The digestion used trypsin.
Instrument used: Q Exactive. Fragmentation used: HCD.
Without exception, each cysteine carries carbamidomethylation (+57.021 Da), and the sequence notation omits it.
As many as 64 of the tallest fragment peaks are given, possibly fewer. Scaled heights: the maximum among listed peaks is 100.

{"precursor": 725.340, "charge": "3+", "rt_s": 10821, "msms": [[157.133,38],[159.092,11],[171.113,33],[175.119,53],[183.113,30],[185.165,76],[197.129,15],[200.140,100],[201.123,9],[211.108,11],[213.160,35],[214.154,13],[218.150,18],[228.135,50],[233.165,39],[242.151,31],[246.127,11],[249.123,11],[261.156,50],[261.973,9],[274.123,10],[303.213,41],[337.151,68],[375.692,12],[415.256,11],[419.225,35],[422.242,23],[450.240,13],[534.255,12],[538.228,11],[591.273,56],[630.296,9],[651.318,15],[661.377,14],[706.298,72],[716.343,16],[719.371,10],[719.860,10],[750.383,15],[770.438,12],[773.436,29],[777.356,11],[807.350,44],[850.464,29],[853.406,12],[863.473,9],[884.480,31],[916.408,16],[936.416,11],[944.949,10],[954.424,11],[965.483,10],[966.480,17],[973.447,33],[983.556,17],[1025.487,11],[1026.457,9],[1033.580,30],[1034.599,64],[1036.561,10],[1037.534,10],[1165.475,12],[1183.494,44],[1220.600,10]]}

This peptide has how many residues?
21 residues in total.

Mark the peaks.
{"a2": 185.165, "b2": 213.160, "y3": 261.156, "b6^2": 375.692, "y5": 419.225, "y6": 534.255, "y7": 591.273, "y8": 706.298, "b6": 750.383, "y9": 807.350, "b7": 863.473, "y10-H2O": 936.416, "y10": 954.424, "y13-H2O": 1165.475, "y13": 1183.494, "b11": 1220.600}

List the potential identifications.
  VIKDFM(+15.99)IQGGDFTN(+0.98)GDGTGGK (confident)

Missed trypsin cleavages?
1 left uncut: after K3.

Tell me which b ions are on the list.
b2, b6, b7 and b11.

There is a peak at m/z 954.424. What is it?
The peak at m/z 954.424 belongs to y10, i.e. the last 10 residues (FTNGDGTGGK), charge 1+.

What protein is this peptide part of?
Peptidyl-prolyl cis-trans isomerase (TRIADDRAFT_37364, B3RS46, Trichoplax adhaerens), residues 82 to 102.